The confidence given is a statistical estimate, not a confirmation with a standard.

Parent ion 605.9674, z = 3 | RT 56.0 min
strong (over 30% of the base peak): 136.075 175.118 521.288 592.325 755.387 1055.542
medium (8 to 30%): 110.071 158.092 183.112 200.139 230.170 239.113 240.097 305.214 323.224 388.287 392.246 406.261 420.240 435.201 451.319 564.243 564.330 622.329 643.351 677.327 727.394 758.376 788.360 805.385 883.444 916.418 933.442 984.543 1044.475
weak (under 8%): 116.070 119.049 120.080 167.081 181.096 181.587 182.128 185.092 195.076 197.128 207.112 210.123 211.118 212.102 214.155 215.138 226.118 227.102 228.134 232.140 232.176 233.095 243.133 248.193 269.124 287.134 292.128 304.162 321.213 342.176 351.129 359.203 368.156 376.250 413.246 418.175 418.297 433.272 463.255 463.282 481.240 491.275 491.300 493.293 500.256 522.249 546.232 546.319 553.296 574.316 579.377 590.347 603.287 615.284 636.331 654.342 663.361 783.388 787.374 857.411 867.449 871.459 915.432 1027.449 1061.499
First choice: [TMTpro]-SEAYQQQIEMER (99%)
Modified residues: a TMTpro tag on the N-terminus | Molecular formula: C70[13C]7H123N19[15N]2O27S | Monoisotopic mass: 1814.8794 Da | Precursor error: +0.6 ppm | Matched intensity: 57% | Bonds covered: 11 of 11 | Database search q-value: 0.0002 | Residues whose order the peaks leave open: none
Peak labels:
ion	m/z
b3+	592.325
Imm-Y	136.075
b2+	521.288
y1+	175.118
b4+	755.387
y5+	677.327
cleaved tag	305.214
y4+	564.243
a3+	564.330
y7+	933.442
y6+	805.385
y3+	435.201
a4+	727.394
b1+	392.246
y7-NH3+	916.418
b5+	883.444
y6-NH3+	788.360
y1-NH3+	158.092
y8-NH3+	1044.475
a2+	493.293
y2-NH3+	287.134
internal-IE	243.133
y4-H2O+	546.232
y3-NH3+	418.175
internal-YQ	292.128
y6-H2O+	787.374
y2+	304.162
y8+	1061.499
b3-H2O+	574.316
y7-H2O+	915.432
internal-IE-CO	215.138
y8-H2O++	522.249

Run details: Sample origin: Mus musculus. Sample details: material: chondrocytes; extract: total protein (unenriched); fraction: 11. The protease used was trypsin. Recorded on Orbitrap Fusion Lumos.